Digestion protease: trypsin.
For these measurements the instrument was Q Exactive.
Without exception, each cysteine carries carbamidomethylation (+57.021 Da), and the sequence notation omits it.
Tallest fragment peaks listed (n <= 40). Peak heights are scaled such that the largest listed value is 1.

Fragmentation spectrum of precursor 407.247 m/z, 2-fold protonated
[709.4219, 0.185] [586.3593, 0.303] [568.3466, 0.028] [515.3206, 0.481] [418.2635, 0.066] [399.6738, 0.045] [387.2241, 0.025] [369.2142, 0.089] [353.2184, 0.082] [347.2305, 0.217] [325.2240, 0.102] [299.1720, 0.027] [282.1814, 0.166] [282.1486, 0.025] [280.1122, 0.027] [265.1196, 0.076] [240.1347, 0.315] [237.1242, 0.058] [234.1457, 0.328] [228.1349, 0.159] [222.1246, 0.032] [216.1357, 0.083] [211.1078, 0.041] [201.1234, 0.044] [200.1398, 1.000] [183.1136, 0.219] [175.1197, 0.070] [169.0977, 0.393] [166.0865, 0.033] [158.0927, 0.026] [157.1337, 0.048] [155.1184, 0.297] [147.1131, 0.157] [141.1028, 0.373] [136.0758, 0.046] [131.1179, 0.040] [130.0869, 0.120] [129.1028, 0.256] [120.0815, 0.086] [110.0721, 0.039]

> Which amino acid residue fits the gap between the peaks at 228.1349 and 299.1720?
Here the gap is 71.0371, a match for alanine (A) with its residue mass of 71.0371.

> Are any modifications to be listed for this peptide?
No reportable modification.

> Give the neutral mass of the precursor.
It comes to 812.479 Da, via (m/z − 1.00728) × 2.

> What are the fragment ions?
y1 +K at 147.1131; y2 +S at 234.1457; y3 +L at 347.2305; y4 +A at 418.2635; y5 +P at 515.3206; y6 +A at 586.3593; b2 +NI at 228.1349; b3 +A at 299.1720; y1-H2O at 129.1028; y1-NH3 at 130.0869; y2-H2O at 216.1357; y4-NH3²⁺ at 201.1234; y6-H2O at 568.3466; b2-NH3 at 211.1078; b3-NH3 at 282.1486; a2 at 200.1398; internal AP-CO at 141.1028; internal AP at 169.0977; internal APA at 240.1347; internal IAP at 282.1814; internal IAPA at 353.2184; internal PALS at 369.2142

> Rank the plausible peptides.
NIAPALSK
Reliability: 0.99

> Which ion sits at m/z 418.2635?
m/z 418.2635 is assigned as y4, that is, the last 4 residues (ALSK), charge 1+.

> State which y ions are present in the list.
y1, y2, y3, y4, y5 and y6.

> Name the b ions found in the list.
b2 and b3.